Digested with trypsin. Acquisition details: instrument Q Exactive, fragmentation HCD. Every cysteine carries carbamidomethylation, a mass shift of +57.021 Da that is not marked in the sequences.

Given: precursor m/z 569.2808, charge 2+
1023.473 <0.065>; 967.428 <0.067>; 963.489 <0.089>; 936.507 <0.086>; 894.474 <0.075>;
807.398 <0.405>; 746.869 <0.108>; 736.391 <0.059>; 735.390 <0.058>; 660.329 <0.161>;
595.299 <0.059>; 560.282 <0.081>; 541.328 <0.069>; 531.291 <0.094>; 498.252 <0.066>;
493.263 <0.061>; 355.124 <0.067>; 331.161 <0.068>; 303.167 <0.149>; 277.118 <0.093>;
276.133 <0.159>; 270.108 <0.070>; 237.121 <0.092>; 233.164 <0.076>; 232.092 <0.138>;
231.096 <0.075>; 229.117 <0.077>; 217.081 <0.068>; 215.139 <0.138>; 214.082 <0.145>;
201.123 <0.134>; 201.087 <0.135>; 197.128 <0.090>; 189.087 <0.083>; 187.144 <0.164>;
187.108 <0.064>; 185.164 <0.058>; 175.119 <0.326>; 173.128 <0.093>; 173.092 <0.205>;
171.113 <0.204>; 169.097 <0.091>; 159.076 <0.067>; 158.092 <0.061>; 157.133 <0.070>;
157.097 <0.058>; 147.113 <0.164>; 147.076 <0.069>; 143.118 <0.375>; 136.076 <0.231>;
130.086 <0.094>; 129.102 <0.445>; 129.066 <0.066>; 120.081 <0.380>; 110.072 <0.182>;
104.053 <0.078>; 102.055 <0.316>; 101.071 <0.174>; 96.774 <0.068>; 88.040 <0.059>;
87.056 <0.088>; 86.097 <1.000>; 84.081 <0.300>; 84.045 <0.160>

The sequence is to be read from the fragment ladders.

The precursor ion at m/z 569.2808 carries charge 2+, so its neutral mass is 1136.547 Da.

y series, reading in from the C-terminus, initial value water plus a proton (19.018):
y1 175.119: +156.101 = R
y? 531.291: +356.172 = an open gap
y? 660.329: +129.038 = E
y? 807.398: +147.069 = F
y? 963.489: +156.091 = a gap that may be R, or G + V (this step gives no order)
End of the y ladder to MH+: 174.07 = a gap consistent with S + S

We read the b series from the N-terminus, starting from a proton (1.007):
b? 232.092: +231.085 = a gap that may be A + C(+57.02) (this step gives no order)
b? 331.161: +99.069 = V

The complement of y 963.489 lies 57.02 from b 232.092: G

Together the steps give <gap 174.07>GVFE<gap 356.172>R, with each open stretch written as its mass.

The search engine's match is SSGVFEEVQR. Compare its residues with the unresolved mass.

The gap of 174.07 is SS, calculated 174.064.
The gap of 356.172 is EVQ, calculated 356.170.
The whole peptide comes to 1136.546 Da, against 1136.547 measured.

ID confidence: secure, 99%
Annotation: 175.119: y1; 531.291: y4; 660.329: y5; 807.398: y6; 963.489: y8; 232.092: b3; 331.161: b4; 158.092: y1-NH3; 214.082: b3-H2O; 147.076: a2; 303.167: a4; 84.045: E-H2O immonium; 101.071: Q immonium; 102.055: E immonium; 120.081: F immonium